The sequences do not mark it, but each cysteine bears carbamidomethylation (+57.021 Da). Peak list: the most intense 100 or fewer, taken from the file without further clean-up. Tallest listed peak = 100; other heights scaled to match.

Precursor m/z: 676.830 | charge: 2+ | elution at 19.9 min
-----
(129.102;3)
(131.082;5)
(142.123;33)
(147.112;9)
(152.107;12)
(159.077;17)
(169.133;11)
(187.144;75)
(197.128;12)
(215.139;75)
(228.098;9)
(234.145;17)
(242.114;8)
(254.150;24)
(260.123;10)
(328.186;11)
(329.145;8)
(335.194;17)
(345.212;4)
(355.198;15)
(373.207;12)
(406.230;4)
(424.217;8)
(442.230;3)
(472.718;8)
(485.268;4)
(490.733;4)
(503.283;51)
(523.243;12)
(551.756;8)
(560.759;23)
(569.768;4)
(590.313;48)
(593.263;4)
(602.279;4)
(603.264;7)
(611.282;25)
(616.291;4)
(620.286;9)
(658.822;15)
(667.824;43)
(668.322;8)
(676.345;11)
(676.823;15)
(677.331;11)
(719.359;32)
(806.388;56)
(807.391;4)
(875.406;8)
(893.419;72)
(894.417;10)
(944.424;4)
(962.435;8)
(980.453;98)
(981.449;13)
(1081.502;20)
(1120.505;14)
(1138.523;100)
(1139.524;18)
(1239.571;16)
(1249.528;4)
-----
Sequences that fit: {"LTGTSSSESPATSK": "99%"}
Mods: none
Calculated monoisotopic mass: 1351.6467 Da
Intensity explained: 84%
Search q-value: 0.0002
Protein: Uncharacterized protein (BN1205_001260, B6KHP1)
Residues: 601-614
Stretches of unproven order: none
Fragment ions: 147.112 y1, 234.145 y2, 335.194 y3, 406.230 y4, 503.283 y5, 590.313 y6, 719.359 y7, 806.388 y8, 893.419 y9, 980.453 y10, 490.733 y10++, 1081.502 y11, 1138.523 y12, 569.768 y12++, 1239.571 y13, 620.286 y13++, 215.139 b2, 373.207 b4, 129.102 y1-H2O, 485.268 y5-H2O, 875.406 y9-H2O, 962.435 y10-H2O, 1120.505 y12-H2O, 560.759 y12-H2O++, 611.282 y13-H2O++, 197.128 b2-H2O, 254.150 b3-H2O, 355.198 b4-H2O, 442.230 b5-H2O, 616.291 b7-H2O, 187.144 a2, 345.212 a4, 667.824 p-H2O++, 131.082 int. TG-CO, 159.077 int. TG, 242.114 int. TGT-H2O, 260.123 int. TGT, 668.322 p-H2O++ isotope, 807.391 y8 isotope, 894.417 y9 isotope, 981.449 y10 isotope, 1139.524 y12 isotope

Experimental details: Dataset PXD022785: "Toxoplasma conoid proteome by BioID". Sample from Toxoplasma gondii RH. The study sought to identify conoid-associated proteins in Toxoplasma gondii tachyzoites by proximity biotinylation (BioID). Three apical bait proteins (SAS6L, RNG2, MORN3) were fused to the biotin ligase BirA*, and streptavidin-enriched proteins were compared with those from the untagged parental line by label-free spectral counting. Sample conditions: strain: RH Δku80 TATi; material: tachyzoites; treatment: biotin; dose: 150 µM; time: 24 h; medium: ED1 medium in human foreskin fibroblasts; extract: streptavidin pulldown. Cleaved with trypsin. The experiment used Q Exactive as its mass spectrometer.